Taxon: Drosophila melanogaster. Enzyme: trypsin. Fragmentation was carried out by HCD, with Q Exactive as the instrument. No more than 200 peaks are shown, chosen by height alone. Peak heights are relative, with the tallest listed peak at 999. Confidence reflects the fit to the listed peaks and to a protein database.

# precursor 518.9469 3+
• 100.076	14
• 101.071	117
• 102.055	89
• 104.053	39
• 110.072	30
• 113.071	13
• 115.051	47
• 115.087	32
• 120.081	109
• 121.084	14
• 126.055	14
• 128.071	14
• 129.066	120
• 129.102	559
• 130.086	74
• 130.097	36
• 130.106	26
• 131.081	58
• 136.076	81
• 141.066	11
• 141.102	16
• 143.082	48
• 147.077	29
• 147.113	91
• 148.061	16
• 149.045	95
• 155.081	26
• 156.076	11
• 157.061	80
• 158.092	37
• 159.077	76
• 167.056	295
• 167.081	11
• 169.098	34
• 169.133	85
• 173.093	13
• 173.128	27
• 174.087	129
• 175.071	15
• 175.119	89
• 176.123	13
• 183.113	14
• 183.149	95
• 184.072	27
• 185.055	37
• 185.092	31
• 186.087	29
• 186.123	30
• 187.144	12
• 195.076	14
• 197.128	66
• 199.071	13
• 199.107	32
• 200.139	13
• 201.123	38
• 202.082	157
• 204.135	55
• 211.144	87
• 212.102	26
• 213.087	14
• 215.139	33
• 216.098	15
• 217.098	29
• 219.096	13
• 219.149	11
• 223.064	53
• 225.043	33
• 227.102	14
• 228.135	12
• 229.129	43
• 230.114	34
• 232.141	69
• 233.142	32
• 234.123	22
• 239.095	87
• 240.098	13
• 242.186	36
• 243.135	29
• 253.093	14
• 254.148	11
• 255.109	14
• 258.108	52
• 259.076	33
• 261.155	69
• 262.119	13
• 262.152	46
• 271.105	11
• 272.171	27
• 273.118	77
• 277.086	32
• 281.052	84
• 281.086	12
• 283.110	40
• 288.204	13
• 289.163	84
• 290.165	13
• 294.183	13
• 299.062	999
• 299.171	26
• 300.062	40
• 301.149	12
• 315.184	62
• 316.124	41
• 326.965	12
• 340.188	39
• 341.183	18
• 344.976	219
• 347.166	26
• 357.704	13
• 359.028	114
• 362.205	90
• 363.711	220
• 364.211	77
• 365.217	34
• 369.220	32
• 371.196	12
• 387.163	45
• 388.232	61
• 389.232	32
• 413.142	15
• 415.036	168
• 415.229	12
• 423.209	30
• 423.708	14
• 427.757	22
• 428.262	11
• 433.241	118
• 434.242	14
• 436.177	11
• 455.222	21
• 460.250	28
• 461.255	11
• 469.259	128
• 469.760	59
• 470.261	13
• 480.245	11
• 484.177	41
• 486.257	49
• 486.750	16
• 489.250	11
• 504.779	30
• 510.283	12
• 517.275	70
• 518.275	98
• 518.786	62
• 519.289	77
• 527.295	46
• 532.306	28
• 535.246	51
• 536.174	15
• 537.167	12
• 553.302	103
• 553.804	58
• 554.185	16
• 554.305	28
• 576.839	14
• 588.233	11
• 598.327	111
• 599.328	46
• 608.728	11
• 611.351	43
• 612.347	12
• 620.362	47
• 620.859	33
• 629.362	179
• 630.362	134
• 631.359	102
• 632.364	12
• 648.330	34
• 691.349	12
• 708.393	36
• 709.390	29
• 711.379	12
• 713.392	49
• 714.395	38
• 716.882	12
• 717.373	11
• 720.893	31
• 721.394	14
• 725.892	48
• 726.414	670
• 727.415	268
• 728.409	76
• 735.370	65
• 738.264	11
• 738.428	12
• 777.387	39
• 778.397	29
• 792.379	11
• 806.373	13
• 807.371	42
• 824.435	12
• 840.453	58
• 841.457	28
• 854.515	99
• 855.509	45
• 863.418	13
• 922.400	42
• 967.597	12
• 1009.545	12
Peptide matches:
#1 NSNSNALKPPVATGGK (confidence 0.99)
Modifications: none
Error: +1.7 ppm
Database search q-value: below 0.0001
Organism: Drosophila melanogaster
Neutral mass: 1553.819 Da
Order taken from the database: N5-A6
Ions assigned:
- 129.102: y1-H2O
- 130.086: y1-NH3
- 130.106: y1-H2O 13C
- 131.081: y3 2+
- 147.113: y1
- 173.093: y4-NH3 2+
- 174.087: a2
- 184.072: b2-H2O
- 185.055: b2-NH3
- 186.123: y2-H2O
- 202.082: b2
- 204.135: y2
- 212.102: internal-ATG-H2O
- 216.098: internal-TGG
- 230.114: internal-ATG
- 255.109: internal-SNA-H2O
- 261.155: y3
- 273.118: internal-SNA
- 294.183: internal-PPV
- 299.171: internal-NAL
- 315.184: y7 2+
- 316.124: b3
- 362.205: y4
- 363.711: y8 2+
- 364.211: y8 2+ 13C
- 365.217: internal-PPVA
- 387.163: internal-NSNA
- 415.229: y5-H2O
- 427.757: y9 2+
- 428.262: y9 2+ 13C
- 433.241: y5
- 434.242: y5 13C
- 455.222: b9-NH3 2+
- 532.306: y6
- 576.839: y12 2+
- 588.233: b6
- 611.351: y7-H2O
- 620.362: y13 2+
- 620.859: y13 2+ 13C
- 629.362: y7
- 630.362: y7 13C
- 720.893: y15 2+
- 721.394: y15 2+ 13C
- 726.414: y8
- 727.415: y8 13C
- 854.515: y9
- 967.597: y10